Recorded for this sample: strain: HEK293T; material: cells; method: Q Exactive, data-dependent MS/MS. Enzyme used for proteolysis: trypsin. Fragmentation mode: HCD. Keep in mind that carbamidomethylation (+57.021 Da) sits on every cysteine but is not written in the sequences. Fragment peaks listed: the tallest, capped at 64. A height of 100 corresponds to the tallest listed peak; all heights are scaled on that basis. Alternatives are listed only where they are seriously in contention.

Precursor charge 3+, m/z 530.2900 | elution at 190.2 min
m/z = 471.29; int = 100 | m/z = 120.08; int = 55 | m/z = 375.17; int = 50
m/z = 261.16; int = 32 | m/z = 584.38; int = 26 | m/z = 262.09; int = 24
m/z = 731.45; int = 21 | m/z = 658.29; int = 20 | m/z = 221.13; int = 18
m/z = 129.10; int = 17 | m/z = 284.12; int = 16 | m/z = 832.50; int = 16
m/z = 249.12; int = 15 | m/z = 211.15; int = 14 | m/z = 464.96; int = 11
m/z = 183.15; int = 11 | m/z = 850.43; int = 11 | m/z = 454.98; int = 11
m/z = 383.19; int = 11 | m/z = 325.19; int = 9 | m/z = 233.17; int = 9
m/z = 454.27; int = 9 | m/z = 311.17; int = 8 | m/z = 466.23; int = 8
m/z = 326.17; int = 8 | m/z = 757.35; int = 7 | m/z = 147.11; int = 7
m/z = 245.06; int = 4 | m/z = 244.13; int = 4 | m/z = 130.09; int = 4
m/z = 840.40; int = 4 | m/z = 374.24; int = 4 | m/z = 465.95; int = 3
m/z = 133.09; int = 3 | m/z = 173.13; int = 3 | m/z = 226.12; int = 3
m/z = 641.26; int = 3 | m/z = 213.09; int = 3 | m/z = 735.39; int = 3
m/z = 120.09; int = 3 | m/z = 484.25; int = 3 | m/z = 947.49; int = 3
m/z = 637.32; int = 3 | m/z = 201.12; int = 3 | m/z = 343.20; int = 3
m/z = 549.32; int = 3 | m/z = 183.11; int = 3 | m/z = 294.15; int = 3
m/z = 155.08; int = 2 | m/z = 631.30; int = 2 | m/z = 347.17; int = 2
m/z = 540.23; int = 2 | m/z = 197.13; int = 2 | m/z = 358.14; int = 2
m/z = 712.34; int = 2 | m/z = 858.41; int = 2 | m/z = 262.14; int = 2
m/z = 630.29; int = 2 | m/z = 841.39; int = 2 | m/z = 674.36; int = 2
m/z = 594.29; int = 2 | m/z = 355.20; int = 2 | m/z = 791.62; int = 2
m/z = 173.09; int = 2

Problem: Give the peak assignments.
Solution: y1 at 147.11, y2 at 261.16, y3 at 374.24, y4 at 471.29, y5 at 584.38, y6 at 731.45, y7 at 832.50, b2 at 262.09, b3 at 375.17, b6 at 658.29, b7 at 757.35, b8 at 858.41, y1-H2O at 129.10, y1-NH3 at 130.09, y2-NH3 at 244.13, y4-NH3 at 454.27, b2-NH3 at 245.06, b3-CH4SO at 311.17, b3-NH3 at 358.14, b6-CH4SO at 594.29, b6-NH3 at 641.26, b8-H2O at 840.40, a3 at 347.17, a6 at 630.29, int PG at 155.08, int VT-CO at 173.13, int VT-H2O at 183.11, int LP-CO at 183.15, int VT at 201.12, int LP at 211.15, int TF-CO at 221.13, int TF at 249.12, int PGE at 284.12, int NLP at 325.19, int PGEV at 383.19, imm. F at 120.08

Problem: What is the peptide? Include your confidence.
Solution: M[+15.9949]NLPGEVTFLPLNK
How sure: highly likely

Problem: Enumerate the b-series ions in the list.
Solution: b2, b3, b6, b7 and b8.

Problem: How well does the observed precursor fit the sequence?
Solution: By calculation the m/z is 530.2850, which means an error of +9.5 ppm.